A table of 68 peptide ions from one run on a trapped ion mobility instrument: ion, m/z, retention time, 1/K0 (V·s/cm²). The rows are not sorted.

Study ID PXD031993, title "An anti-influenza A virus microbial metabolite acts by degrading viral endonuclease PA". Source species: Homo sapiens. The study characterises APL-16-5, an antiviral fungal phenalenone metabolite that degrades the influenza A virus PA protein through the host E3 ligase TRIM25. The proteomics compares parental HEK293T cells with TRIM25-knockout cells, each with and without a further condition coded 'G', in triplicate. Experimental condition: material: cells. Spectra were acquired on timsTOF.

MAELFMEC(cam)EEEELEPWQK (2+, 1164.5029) RT 73.6 min; 1/K0 = 1.247
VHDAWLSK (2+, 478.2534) RT 16.2 min; 1/K0 = 0.833
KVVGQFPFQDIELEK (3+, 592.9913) RT 58.7 min; 1/K0 = 0.824
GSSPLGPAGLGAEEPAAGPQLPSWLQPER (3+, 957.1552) RT 78.4 min; 1/K0 = 1.024
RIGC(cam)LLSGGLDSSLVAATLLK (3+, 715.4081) RT 79.4 min; 1/K0 = 1.034
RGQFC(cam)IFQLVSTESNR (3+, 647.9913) RT 63.1 min; 1/K0 = 0.902
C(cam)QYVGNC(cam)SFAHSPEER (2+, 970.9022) RT 20.6 min; 1/K0 = 1.124
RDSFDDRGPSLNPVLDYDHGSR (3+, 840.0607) RT 38.3 min; 1/K0 = 0.951
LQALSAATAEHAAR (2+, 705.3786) RT 20.7 min; 1/K0 = 1.049
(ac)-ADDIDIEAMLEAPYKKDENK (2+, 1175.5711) RT 72.0 min; 1/K0 = 1.328
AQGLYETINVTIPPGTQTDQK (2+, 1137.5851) RT 57.2 min; 1/K0 = 1.268
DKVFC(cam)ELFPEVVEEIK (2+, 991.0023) RT 79.7 min; 1/K0 = 1.178
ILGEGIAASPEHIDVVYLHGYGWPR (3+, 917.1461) RT 68.1 min; 1/K0 = 1.167
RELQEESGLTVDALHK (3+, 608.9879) RT 27.4 min; 1/K0 = 0.924
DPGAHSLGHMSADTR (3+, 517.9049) RT 10.5 min; 1/K0 = 0.827
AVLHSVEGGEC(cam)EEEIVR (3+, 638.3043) RT 28.5 min; 1/K0 = 0.853
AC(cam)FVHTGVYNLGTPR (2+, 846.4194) RT 37.4 min; 1/K0 = 1.102
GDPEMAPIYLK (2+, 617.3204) RT 46.0 min; 1/K0 = 0.938
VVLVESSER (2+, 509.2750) RT 18.8 min; 1/K0 = 0.862
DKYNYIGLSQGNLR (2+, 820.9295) RT 38.0 min; 1/K0 = 1.096
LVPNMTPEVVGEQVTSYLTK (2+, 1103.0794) RT 79.5 min; 1/K0 = 1.264
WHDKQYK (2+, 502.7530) RT 6.5 min; 1/K0 = 0.852
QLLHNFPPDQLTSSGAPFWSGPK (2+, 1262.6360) RT 67.4 min; 1/K0 = 1.342
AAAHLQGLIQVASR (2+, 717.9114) RT 37.9 min; 1/K0 = 1.027
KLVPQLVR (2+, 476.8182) RT 24.9 min; 1/K0 = 0.847
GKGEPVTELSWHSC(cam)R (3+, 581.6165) RT 23.5 min; 1/K0 = 0.880
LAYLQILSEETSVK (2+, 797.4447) RT 70.1 min; 1/K0 = 1.059
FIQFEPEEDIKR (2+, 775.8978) RT 41.6 min; 1/K0 = 1.062
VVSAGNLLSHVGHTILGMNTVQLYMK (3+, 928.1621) RT 78.9 min; 1/K0 = 1.128
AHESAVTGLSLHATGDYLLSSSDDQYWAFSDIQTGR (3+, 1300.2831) RT 73.6 min; 1/K0 = 1.233
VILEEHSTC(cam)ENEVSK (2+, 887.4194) RT 15.5 min; 1/K0 = 1.129
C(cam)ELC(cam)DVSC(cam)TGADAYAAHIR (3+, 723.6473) RT 37.9 min; 1/K0 = 1.016
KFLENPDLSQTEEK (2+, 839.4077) RT 26.6 min; 1/K0 = 1.087
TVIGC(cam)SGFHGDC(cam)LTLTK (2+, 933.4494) RT 40.9 min; 1/K0 = 1.223
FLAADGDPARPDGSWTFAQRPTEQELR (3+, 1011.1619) RT 49.4 min; 1/K0 = 1.062
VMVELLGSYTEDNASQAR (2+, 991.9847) RT 56.6 min; 1/K0 = 1.171
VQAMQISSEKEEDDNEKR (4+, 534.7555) RT 10.5 min; 1/K0 = 0.827
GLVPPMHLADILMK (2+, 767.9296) RT 75.7 min; 1/K0 = 1.116
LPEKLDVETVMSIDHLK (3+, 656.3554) RT 59.0 min; 1/K0 = 0.967
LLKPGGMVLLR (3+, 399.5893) RT 44.9 min; 1/K0 = 0.782
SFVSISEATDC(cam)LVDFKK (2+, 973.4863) RT 64.7 min; 1/K0 = 1.229
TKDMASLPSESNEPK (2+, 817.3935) RT 16.2 min; 1/K0 = 1.076
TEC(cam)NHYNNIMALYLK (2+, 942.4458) RT 53.9 min; 1/K0 = 1.172
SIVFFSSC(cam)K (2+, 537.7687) RT 46.9 min; 1/K0 = 0.867
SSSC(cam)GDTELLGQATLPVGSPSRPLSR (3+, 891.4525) RT 51.7 min; 1/K0 = 1.001
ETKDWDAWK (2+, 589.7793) RT 25.7 min; 1/K0 = 0.903
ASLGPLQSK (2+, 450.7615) RT 21.9 min; 1/K0 = 0.810
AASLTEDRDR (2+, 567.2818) RT 7.1 min; 1/K0 = 0.922
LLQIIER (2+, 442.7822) RT 39.9 min; 1/K0 = 0.810
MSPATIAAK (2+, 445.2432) RT 19.6 min; 1/K0 = 0.797
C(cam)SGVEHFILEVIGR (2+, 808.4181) RT 78.6 min; 1/K0 = 1.079
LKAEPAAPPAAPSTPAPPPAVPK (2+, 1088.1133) RT 34.0 min; 1/K0 = 1.237
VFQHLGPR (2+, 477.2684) RT 14.4 min; 1/K0 = 0.843
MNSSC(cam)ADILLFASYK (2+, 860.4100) RT 69.7 min; 1/K0 = 1.092
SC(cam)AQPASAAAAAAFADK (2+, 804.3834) RT 34.9 min; 1/K0 = 1.070
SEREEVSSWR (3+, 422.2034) RT 12.5 min; 1/K0 = 0.768
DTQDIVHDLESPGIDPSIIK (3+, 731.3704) RT 69.4 min; 1/K0 = 0.908
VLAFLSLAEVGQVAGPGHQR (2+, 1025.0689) RT 73.9 min; 1/K0 = 1.302
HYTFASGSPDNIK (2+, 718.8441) RT 20.8 min; 1/K0 = 0.998
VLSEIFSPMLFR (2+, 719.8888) RT 82.4 min; 1/K0 = 1.031
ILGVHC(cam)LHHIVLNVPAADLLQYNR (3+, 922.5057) RT 63.1 min; 1/K0 = 1.083
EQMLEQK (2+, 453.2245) RT 18.1 min; 1/K0 = 0.805
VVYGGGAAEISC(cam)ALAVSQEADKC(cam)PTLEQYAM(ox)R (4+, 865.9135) RT 66.4 min; 1/K0 = 1.077
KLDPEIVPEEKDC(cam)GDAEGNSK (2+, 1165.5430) RT 22.0 min; 1/K0 = 1.242
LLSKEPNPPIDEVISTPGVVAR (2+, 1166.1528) RT 55.9 min; 1/K0 = 1.336
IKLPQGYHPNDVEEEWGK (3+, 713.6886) RT 38.9 min; 1/K0 = 0.910
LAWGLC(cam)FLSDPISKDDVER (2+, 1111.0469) RT 77.9 min; 1/K0 = 1.298
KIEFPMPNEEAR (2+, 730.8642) RT 38.3 min; 1/K0 = 1.004